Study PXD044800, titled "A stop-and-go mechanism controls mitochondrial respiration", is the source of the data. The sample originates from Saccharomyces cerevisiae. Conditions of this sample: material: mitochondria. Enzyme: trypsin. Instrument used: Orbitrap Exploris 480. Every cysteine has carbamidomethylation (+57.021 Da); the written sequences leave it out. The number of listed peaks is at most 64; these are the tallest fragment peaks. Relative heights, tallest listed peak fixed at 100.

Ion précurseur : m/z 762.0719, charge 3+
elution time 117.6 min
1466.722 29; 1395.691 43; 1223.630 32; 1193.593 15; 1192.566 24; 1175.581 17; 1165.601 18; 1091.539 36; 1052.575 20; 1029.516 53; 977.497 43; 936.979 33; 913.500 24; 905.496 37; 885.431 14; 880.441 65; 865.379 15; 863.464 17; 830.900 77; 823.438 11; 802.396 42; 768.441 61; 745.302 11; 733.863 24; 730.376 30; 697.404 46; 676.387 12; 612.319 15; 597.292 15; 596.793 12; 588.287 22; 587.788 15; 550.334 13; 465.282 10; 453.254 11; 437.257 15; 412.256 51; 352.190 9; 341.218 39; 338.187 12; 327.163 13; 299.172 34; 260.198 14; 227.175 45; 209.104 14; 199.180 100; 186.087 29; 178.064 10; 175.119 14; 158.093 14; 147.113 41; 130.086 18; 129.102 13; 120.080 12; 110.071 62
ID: LINAIVGHAGDGNFHAFIVYR - very high
Chemical formula: C106H158N30O27
Calculated monoisotopic mass: 2283.1913 Da
Precursor mass error: +1.1 ppm
Intensity explained: 68%
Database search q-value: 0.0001
From protein: D-lactate dehydrogenase [cytochrome] 1, mitochondrial (DLD1, P32891)
Location: 484-504
Protein's organism: Saccharomyces cerevisiae
Residues the ladder does not order: G10-D11, G12-N13
Peak labels:
1466.722 29 (y13); 1395.691 43 (y12); 1223.630 32 (y10); 1193.593 15 (?); 1192.566 24 (?); 1175.581 17 (?); 1165.601 18 (?); 1091.539 36 (?); 1052.575 20 (y8); 1029.516 53 (y19++); 977.497 43 (?); 936.979 33 (y17++); 913.500 24 (?); 905.496 37 (y7); 885.431 14 (?); 880.441 65 (y16++); 865.379 15 (?); 863.464 17 (?); 830.900 77 (y15++); 823.438 11 (?); 802.396 42 (y14++); 768.441 61 (y6); 745.302 11 (?); 733.863 24 (y13++); 730.376 30 (?); 697.404 46 (y5); 676.387 12 (?); 612.319 15 (y10++); 597.292 15 (?); 596.793 12 (?); 588.287 22 (?); 587.788 15 (?); 550.334 13 (y4); 465.282 10 (?); 453.254 11 (y7++); 437.257 15 (y3); 412.256 51 (b4); 352.190 9 (?); 341.218 39 (b3); 338.187 12 (y2); 327.163 13 (?); 299.172 34 (internal INA); 260.198 14 (?); 227.175 45 (b2); 209.104 14 (internal HA); 199.180 100 (a2); 186.087 29 (internal NA); 178.064 10 (?); 175.119 14 (y1); 158.093 14 (y1-NH3); 147.113 41 (?); 130.086 18 (?); 129.102 13 (?); 120.080 12 (imm. F); 110.071 62 (imm. H)